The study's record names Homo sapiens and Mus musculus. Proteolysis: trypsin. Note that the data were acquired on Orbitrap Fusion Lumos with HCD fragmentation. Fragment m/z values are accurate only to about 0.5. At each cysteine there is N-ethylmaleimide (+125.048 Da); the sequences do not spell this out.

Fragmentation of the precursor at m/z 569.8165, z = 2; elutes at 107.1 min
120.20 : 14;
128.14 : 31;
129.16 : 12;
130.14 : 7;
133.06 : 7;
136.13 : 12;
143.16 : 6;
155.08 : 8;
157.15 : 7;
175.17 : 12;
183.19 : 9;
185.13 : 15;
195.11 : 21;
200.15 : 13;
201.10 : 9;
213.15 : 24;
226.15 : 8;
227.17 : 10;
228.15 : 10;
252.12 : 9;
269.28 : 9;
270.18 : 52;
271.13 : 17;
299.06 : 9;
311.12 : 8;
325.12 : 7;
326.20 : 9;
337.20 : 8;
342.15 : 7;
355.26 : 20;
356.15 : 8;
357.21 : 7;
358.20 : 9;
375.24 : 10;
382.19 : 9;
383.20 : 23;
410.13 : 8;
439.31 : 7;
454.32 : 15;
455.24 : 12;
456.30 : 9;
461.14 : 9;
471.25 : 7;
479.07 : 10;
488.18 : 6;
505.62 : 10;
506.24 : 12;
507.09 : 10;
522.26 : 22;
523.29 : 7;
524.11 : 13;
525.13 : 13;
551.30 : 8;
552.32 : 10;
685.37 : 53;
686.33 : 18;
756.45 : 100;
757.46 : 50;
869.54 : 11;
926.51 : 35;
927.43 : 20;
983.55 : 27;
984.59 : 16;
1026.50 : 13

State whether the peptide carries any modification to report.
Yes, it carries acetylation on the N-terminus.

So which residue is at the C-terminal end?
Arginine [R].

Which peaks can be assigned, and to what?
| m/z | ion |
|---|---|
| 175.17 | y(1) +R |
| 375.24 | y(3) +LS |
| 522.26 | y(4) +F |
| 685.37 | y(5) +Y |
| 756.45 | y(6) +A |
| 869.54 | y(7) +I |
| 926.51 | y(8) +G |
| 983.55 | y(9) +G |
| 213.15 | b(2) +[+42.0106]-LG |
| 270.18 | b(3) +G |
| 383.20 | b(4) +I |
| 454.32 | b(5) +A |
| 157.15 | y(1)-H2O |
| 358.20 | y(3)-NH3 |
| 195.11 | b(2)-H2O |
| 252.12 | b(3)-H2O |
| 128.14 | a(1) |
| 185.13 | a(2) |
| 355.26 | a(4) |
| 120.20 | imm(F) |
| 136.13 | imm(Y) |
| 523.29 | y(4) iso1 |
| 686.33 | y(5) iso1 |
| 757.46 | y(6) iso1 |
| 927.43 | y(8) iso1 |
| 984.59 | y(9) iso1 |

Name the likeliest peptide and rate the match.
* [+42.0106]-LGGIAYFLSR, 90%

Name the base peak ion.
m/z: 756.45 | Ion: y(6) | Description: the last 6 residues (AYFLSR), charge 1+

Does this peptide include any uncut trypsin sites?
No.